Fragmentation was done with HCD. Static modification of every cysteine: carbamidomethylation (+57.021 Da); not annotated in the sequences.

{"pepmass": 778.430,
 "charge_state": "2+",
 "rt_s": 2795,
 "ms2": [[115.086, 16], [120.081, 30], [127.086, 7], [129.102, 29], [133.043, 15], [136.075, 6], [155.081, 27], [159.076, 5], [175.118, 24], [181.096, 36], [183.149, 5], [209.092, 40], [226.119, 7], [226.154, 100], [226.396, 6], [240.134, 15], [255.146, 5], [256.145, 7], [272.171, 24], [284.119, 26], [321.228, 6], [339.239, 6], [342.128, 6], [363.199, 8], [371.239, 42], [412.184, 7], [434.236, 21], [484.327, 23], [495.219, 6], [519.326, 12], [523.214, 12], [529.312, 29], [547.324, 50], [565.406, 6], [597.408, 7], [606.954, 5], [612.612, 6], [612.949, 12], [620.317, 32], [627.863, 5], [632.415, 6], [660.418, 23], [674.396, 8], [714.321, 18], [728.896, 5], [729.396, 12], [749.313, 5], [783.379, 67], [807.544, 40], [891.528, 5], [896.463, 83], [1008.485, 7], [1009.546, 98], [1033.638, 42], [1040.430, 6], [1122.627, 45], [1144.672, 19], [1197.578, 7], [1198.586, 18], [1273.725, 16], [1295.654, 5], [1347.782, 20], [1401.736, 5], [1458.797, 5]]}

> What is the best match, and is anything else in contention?
(-17.03)-QPPKLLIYWASTR (probable, 90%)

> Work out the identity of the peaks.
136.075 -> Imm-Y | 159.076 -> int AS | 175.118 -> y1 | 181.096 -> a2 | 209.092 -> b2 | 226.154 -> int PK | 339.239 -> int PKL | 363.199 -> y3 | 434.236 -> b4 | 519.326 -> a5 | 529.312 -> b5-H2O | 547.324 -> b5 | 565.406 -> int PKLLI | 620.317 -> y5 | 632.415 -> a6 | 660.418 -> b6 | 674.396 -> y11^2 | 783.379 -> y6 | 896.463 -> y7 | 1009.546 -> y8 | 1122.627 -> b9 | 1347.782 -> y11

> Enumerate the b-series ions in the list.
b2, b4, b5, b6 and b9.

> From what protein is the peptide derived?
Immunoglobulin kappa variable 4-1 (IGKV4-1, P06312), residues 68 to 80.

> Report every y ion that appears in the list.
y1, y3, y5, y6, y7, y8 and y11.

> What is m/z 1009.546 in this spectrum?
It is y8 at m/z 1009.546: the last 8 residues (LIYWASTR), charge 1+.